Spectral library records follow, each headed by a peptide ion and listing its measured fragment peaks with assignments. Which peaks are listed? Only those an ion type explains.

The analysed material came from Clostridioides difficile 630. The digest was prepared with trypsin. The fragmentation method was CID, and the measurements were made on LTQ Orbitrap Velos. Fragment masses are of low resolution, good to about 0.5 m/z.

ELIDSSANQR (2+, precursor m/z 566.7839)
[890.47, 2152] y8
[777.40, 4815] y7
[760.42, 366] y7-NH3
[759.43, 329] y7-H2O
[716.38, 333] b7
[699.52, 298] b7-H2O isotope
[698.46, 572] b7-H2O
[662.38, 2195] y6
[575.34, 1816] y5
[557.43, 10000] p-H2O++
[540.34, 1686] b5-H2O
[502.34, 379] y9++
[488.34, 1177] y4
[453.28, 881] b4-H2O
[445.69, 1228] y8++
[417.23, 1289] y3
[356.26, 377] b3
[338.25, 665] b3-H2O
[303.19, 457] y2
[243.08, 649] b2
[215.12, 493] a2
Estimated confidence: high, 99%